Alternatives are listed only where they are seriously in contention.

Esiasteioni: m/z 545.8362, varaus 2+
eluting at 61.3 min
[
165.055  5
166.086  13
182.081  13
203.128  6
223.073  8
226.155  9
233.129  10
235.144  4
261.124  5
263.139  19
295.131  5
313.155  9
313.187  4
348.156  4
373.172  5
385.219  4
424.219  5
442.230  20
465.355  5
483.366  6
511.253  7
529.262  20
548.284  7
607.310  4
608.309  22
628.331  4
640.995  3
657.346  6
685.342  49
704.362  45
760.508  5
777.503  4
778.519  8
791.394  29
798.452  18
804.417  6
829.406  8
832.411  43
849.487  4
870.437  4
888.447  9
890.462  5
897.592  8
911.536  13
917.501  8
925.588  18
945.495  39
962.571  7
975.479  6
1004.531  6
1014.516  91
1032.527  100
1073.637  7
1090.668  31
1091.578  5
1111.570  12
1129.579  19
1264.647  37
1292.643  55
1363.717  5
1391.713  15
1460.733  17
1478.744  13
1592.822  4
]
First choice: KLKLPPTFF
Assignment confidence: 90%
Mods: none
Calculated monoisotopic mass: 1089.6587 Da
Bonds covered: 6 of 8
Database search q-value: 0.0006
Protein's organism: Homo sapiens
Peaks accounted for:
mz,ion
166.086,y1
313.155,y2
511.253,y4
608.309,y5
849.487,y7
962.571,y8
483.366,b4
778.519,b7
925.588,b8
465.355,b4-H2O
760.508,b7-H2O
897.592,a8
1090.668,p

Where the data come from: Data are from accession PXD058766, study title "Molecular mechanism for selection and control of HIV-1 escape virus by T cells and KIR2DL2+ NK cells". Species in the dataset: Homo sapiens and Human immunodeficiency virus 1. Conditions of this sample: strain: CD4.221-C*12:02; material: B lymphoblastoid cells; treatment: HIV-1 NL4-3 PolV472A infection; genotype: virus Pol V472A mutant; time: 3 days post infection; extract: HLA class I peptides (W6/32 immunoprecipitation); fraction: even fraction pool. Enzyme: none (no digestion step). MS used: Q Exactive HF.